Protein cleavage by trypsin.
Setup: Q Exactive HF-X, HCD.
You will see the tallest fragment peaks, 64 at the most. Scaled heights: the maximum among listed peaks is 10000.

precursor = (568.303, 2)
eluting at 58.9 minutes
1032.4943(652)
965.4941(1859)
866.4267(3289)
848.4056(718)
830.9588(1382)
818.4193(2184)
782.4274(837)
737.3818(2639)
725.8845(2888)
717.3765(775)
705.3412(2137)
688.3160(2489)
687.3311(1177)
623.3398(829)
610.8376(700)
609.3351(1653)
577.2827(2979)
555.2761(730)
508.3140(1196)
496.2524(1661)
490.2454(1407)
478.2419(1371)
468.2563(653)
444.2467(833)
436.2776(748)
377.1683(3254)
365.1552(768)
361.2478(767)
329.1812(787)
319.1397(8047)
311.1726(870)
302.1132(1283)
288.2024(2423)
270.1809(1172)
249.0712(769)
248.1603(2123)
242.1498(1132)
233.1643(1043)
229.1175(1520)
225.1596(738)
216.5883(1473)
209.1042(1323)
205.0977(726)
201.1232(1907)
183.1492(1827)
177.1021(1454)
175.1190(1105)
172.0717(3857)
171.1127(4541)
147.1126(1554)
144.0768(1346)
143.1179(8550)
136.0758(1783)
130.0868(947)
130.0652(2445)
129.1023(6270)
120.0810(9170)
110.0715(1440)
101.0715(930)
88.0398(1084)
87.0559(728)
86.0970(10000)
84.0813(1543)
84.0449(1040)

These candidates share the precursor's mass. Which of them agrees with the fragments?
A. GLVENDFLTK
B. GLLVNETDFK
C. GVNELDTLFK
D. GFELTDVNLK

A

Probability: 0.99
Annotation:
84.04	immonium E-18
84.08	immonium K-17
86.10	immonium L/I
87.06	immonium N
88.04	immonium D
120.08	immonium F
129.10	y1-18
130.09	y1-17
143.12	a2
147.11	y1
171.11	b2
248.16	y2
270.18	b3
361.25	y3
508.31	y4
623.34	y5
737.38	y6
866.43	y7
965.49	y8